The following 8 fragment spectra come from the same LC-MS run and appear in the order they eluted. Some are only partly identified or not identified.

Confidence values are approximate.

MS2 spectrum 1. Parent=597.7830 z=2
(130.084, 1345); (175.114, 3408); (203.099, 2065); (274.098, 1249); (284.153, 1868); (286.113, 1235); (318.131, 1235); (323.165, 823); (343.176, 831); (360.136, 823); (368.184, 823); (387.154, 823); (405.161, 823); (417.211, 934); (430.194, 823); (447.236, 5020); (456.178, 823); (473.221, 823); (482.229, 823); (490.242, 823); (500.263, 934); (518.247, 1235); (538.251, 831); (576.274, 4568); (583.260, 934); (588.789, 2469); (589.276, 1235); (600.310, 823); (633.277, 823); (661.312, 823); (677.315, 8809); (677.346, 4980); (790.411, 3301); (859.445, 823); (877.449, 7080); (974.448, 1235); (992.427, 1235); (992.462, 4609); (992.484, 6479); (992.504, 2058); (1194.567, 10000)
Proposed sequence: TTDSLTESANR [99%]
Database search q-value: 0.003; Termini: one end was not made by the enzyme
Peak identities:
  203.099 b2
  318.131 b3
  343.176 y3-NH3
  387.154 b4-H2O
  405.161 b4
  447.236 y4
  518.247 b5
  538.251 y10-H2O++
  576.274 y5
  588.789 precursor-H2O++
  589.276 precursor-NH3++
  677.315 y6
  790.411 y7
  877.449 y8
  974.448 y9-H2O
  992.462 y9
  1194.567 precursor

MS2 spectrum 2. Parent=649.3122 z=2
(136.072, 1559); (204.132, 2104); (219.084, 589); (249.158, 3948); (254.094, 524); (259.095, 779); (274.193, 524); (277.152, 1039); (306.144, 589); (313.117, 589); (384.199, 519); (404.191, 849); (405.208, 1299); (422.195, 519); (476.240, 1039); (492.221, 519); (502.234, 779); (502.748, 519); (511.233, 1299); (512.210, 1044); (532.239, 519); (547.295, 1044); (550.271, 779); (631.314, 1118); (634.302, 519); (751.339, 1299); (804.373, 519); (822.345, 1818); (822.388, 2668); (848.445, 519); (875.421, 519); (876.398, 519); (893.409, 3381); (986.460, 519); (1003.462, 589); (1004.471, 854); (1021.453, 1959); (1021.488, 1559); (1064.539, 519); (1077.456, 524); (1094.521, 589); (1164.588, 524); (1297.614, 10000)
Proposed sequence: YLQAASNGAW(diox)GK [90%]
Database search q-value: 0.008
Peak identities:
  136.072 immonium Y
  204.132 y2
  249.158 a2
  277.152 b2
  404.191 y3-H2O
  405.208 b3
  422.195 y3
  476.240 b4
  502.234 y10-H2O++
  511.233 y10++
  547.295 b5
  550.271 y5
  634.302 b6
  751.339 y7
  804.373 y8-H2O
  822.388 y8
  876.398 y9-NH3
  893.409 y9
  1003.462 y10-H2O
  1021.453 y10
  1077.456 b10-NH3
  1297.614 precursor

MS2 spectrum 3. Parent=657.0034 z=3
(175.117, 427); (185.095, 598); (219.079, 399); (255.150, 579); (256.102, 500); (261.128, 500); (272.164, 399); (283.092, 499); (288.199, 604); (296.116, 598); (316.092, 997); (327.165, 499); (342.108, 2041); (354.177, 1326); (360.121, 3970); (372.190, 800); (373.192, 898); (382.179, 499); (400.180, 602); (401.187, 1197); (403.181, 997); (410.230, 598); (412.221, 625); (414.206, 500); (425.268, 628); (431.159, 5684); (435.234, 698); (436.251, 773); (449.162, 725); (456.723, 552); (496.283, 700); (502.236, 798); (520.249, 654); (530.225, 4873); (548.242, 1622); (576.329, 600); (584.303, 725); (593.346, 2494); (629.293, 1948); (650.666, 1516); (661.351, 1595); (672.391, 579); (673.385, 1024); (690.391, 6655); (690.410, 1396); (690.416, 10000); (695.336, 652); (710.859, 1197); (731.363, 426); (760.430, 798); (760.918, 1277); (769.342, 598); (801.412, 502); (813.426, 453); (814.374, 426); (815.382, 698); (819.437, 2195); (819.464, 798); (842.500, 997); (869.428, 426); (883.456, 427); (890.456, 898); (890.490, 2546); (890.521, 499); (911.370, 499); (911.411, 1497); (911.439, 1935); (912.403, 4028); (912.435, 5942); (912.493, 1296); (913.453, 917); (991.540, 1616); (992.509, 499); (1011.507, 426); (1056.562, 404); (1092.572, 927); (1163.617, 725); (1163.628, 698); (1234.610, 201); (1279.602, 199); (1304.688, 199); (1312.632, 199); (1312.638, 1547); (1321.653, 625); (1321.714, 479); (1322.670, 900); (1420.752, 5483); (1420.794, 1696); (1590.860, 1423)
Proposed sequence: ETM(ox)AVVSAATTAEPPAHLR picked at isotope +1 [99%]
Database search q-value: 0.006
Peak identities:
  175.117 y1
  288.199 y2
  360.121 b3-H2O
  403.181 internal-TTAE
  410.230 y7++
  425.268 y3
  431.159 b4-H2O
  449.162 b4
  530.225 b5-H2O
  548.242 b5
  576.329 y5-NH3
  593.346 y5
  629.293 b6-H2O
  650.666 precursor-H2O+++
  661.351 y13++
  673.385 y6-NH3
  690.410 y6
  760.430 y15++
  819.437 y7
  890.490 y8
  991.540 y9
  1092.572 y10
  1163.617 y11
  1420.752 y14
  1590.860 y16

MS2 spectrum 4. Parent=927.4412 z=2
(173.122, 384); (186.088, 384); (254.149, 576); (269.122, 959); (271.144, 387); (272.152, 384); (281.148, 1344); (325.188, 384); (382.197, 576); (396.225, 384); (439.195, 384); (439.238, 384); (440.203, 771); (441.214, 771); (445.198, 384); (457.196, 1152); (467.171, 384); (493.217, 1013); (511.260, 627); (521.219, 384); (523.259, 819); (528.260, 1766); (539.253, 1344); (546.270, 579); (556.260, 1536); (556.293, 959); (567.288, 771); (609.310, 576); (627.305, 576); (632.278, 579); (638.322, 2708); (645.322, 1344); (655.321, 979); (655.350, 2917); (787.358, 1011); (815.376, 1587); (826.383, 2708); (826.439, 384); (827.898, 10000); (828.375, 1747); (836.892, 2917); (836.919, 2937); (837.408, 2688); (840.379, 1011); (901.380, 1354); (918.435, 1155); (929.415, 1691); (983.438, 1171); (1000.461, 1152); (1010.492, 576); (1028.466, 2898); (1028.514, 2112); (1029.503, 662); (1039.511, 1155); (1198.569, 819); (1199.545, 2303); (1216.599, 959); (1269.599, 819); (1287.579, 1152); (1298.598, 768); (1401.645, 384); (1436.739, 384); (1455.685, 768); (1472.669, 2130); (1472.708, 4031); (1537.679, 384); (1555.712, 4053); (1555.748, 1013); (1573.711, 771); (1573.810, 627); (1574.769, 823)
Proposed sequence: VGNADVVC(cam)GGVSTANATVY [99%]
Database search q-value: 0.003; Termini: one end was not made by the enzyme
Peak identities:
  271.144 b3
  281.148 y2
  382.197 y3
  439.195 b5-H2O
  457.196 b5
  539.253 b6-NH3
  567.288 y5
  638.322 y6
  655.350 b7
  815.376 b8
  826.383 y8
  918.435 precursor-H2O++
  929.415 b10
  1010.492 b11-H2O
  1028.466 b11
  1039.511 y11
  1198.569 b13-H2O
  1199.545 y12
  1269.599 b14-H2O
  1287.579 b14
  1298.598 y13
  1401.645 b15
  1472.669 b16
  1555.712 b17-H2O
  1573.711 b17

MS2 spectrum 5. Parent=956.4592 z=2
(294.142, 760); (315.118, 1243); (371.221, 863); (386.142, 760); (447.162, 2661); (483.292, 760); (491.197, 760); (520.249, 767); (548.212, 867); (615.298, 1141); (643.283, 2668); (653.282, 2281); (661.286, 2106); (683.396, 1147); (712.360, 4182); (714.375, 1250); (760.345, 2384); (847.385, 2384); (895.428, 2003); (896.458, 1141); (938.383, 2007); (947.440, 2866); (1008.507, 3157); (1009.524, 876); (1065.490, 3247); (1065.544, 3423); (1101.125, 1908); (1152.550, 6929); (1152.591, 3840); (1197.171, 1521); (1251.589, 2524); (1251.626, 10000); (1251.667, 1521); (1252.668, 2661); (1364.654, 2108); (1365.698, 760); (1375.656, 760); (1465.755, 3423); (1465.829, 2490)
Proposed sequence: GGNW(diox)TIVSGLEIDEFSR [85%]
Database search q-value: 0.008
Peak identities:
  447.162 b4
  520.249 y4-H2O
  548.212 b5
  643.283 b6-H2O
  653.282 y5
  661.286 b6
  847.385 b8
  895.428 y7
  947.440 precursor-H2O++
  1008.507 y8
  1152.550 y10
  1251.626 y11
  1465.755 y13

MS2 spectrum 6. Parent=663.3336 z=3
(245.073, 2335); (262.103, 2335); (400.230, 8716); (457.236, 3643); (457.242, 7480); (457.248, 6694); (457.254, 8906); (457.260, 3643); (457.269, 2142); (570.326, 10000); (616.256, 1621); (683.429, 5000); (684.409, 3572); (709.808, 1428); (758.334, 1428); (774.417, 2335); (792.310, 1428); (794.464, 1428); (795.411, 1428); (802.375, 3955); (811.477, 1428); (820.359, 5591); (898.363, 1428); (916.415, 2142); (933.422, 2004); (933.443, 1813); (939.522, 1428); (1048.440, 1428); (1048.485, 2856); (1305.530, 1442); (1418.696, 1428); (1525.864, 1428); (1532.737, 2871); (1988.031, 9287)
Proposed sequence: ITW(diox)SNWIDEQLLGPQR [45%]; else ITWSNW(diox)IDEQLLGPQR [40%]
Too few site-determining ions to place the modification firmly.
Peak identities, assuming the first:
  400.230 y3
  457.254 y4
  570.326 y5
  683.429 y6
  794.464 y7-NH3
  811.477 y7
  820.359 b6
  916.415 b7-NH3
  933.443 b7
  1048.485 b8

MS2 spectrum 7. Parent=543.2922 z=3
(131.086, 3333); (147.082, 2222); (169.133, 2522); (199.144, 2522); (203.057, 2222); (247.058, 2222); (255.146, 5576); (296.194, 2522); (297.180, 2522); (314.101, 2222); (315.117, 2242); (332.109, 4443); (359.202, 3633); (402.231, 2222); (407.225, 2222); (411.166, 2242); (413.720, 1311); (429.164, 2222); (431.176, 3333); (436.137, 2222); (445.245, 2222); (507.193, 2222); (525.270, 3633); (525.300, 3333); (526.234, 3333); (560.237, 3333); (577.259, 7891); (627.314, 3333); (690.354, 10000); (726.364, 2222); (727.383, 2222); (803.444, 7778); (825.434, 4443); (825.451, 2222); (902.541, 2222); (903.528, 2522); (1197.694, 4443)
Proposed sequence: SDEVPVVVLLW(diox)SPR [40%]
Peak identities:
  199.144 internal-VV
  255.146 y2-NH3
  296.194 internal-VPV
  314.101 b3-H2O
  332.109 b3
  359.202 y3
  431.176 b4
  445.245 internal-LLW(diox)
  560.237 y4-NH3
  690.354 y5
  726.364 b7
  803.444 y6
  825.434 b8
  1197.694 y10

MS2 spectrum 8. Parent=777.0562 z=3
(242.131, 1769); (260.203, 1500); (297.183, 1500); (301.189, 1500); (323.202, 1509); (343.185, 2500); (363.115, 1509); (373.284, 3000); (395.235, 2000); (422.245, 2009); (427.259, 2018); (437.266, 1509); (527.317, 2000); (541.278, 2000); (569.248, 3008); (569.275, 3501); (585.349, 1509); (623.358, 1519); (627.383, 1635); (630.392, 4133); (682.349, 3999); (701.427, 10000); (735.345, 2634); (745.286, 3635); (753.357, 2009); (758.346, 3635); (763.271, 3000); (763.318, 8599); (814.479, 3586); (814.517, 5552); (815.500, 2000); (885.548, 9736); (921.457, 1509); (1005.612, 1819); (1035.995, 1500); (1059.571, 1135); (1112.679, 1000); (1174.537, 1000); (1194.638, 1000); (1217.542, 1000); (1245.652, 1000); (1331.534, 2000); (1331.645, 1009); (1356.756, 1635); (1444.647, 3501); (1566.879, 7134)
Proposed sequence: M(ox)WDGSAVPIDENLAIAQELLK [65%]; else MW(ox)DGSAVPIDENLAIAQELLK [20%]
Too few site-determining ions to place the modification firmly.
Peak identities, assuming the first:
  260.203 y2
  373.284 y3
  630.392 y5
  682.349 internal-PIDENL
  701.427 y6
  763.318 b7
  814.517 y7
  885.548 y8
  1112.679 y10
  1217.542 b11
  1356.756 y12
  1444.647 b13
  1566.879 y14

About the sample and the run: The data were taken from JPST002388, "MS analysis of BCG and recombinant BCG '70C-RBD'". Proteins were cut into peptides with trypsin. The mass spectrometer used for acquisition was TripleTOF 5600.